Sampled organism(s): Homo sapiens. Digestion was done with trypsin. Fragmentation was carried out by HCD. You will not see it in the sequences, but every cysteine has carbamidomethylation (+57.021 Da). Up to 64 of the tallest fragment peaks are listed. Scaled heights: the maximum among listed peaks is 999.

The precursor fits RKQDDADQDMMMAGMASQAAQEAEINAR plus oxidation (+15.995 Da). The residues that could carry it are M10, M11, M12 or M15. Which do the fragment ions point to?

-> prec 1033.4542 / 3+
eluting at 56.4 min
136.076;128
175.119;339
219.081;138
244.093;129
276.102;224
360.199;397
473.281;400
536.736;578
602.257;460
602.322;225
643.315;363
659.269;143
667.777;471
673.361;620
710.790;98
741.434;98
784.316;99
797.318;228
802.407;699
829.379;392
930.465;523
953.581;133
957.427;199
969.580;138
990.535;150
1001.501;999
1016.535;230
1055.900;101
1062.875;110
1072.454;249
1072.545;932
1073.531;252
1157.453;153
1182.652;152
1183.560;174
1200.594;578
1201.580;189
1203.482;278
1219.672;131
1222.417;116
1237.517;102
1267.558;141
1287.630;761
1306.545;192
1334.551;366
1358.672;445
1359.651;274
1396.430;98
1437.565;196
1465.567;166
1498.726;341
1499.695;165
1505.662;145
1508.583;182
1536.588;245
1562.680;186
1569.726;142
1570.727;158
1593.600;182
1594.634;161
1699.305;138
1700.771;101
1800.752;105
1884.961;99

What is seen for b14(2+) at 797.318 and b12 at 1465.567 fits M15 and does not fit M12. The fragment evidence, b11(2+) at 667.777, b14(2+) at 797.318 and b12 at 1465.567, agrees with M15 but not with M11. Localization to M15 is in line with b10(2+) at 602.257, b11(2+) at 667.777 and b14(2+) at 797.318; localization to M10 is not. M15 is the site: RKQDDADQDMMMAGM(+15.99)ASQAAQEAEINAR.

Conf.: high
Assigned peaks: 175.119 -> y1, 219.081 -> M(+15.99)A internal, 244.093 -> QD internal, 276.102 -> AGM(+15.99) internal, 360.199 -> y3, 473.281 -> y4, 536.736 -> b9(2+), 602.257 -> b10(2+), 602.322 -> y5, 643.315 -> b5, 659.269 -> b11-NH3(2+), 667.777 -> b11(2+), 673.361 -> y6, 797.318 -> b14(2+), 802.407 -> y7, 829.379 -> b7, 930.465 -> y8, 957.427 -> b8, 1001.501 -> y9, 1072.454 -> b9, 1072.545 -> y10, 1183.560 -> y11-NH3, 1200.594 -> y11, 1287.630 -> y12, 1306.545 -> a11, 1334.551 -> b11, 1358.672 -> y13, 1465.567 -> b12, 1498.726 -> y15-CH4SO